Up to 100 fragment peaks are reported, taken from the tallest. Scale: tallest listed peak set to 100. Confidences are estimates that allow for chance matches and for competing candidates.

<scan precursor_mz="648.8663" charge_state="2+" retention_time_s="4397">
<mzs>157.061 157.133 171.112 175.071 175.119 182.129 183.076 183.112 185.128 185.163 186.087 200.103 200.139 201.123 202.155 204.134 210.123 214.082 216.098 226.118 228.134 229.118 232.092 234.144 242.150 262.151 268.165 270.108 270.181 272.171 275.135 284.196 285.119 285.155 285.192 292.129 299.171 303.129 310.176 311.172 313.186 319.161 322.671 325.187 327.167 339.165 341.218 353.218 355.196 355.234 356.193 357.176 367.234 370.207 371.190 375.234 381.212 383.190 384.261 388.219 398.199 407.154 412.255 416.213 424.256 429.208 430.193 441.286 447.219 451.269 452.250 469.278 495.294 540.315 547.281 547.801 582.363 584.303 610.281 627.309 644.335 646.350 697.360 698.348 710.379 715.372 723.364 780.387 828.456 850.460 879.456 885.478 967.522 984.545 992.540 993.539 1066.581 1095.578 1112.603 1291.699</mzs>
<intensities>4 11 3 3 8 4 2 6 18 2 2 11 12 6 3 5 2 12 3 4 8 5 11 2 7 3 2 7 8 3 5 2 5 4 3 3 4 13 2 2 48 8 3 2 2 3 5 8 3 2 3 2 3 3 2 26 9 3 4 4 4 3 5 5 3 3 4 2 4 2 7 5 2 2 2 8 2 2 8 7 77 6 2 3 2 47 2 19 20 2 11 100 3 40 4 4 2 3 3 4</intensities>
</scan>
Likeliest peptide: LAQVGLAPGDISR (prob. 99%)
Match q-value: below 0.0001; Protein: Metallo-beta-lactamase family protein (SPO2038, Q5LRT6); Order taken from the database: L1-A2, G9-D10
Peak identities: 157.133 [a2+], 171.112 [int(GL)], 175.119 [y1+], 183.112 [int(IS-H2O)], 185.128 [b2+], 200.103 [int(AQ)], 200.139 [int(QV-CO)], 201.123 [int(IS)], 226.118 [int(APG)], 228.134 [int(QV)], 229.118 [int(DI)], 242.150 [int(GLA)], 262.151 [y2+], 270.108 [int(PGD)], 270.181 [int(VGL)], 285.155 [int(QVG)], 285.192 [a3+], 299.171 [int(AQV)], 313.186 [b3+], 322.671 [y6++], 341.218 [int(VGLA)], 356.193 [int(AQVG)], 375.234 [y3+], 383.190 [int(PGDI)], 384.261 [a4+], 412.255 [b4+], 451.269 [b5-H2O+], 452.250 [b5-NH3+], 469.278 [b5+], 547.281 [y5+], 547.801 [y11-H2O++], 582.363 [b6+], 627.309 [y6-NH3+], 644.335 [y6+], 697.360 [y7-H2O+], 698.348 [y7-NH3+], 715.372 [y7+], 828.456 [y8+], 885.478 [y9+], 967.522 [y10-NH3+], 984.545 [y10+], 1095.578 [y11-NH3+], 1112.603 [y11+]
Further peaks fit a co-eluting peptide: SSGALVGLYQDGK (2+), giving 175.071 [b2+], 204.134 [y2+], 232.092 [b3+], 303.129 [b4+], 319.161 [y3+], 416.213 [b5+], 447.219 [y4+], 610.281 [y5+], 723.364 [y6+], 780.387 [y7+], 879.456 [y8+], 992.540 [y9+]

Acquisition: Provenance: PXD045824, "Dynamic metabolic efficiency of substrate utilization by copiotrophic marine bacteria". Species in the dataset: Alteromonas macleodii and Ruegeria pomeroyi DSS-3. Digestion was done with trypsin. MS/MS acquired on Orbitrap Fusion.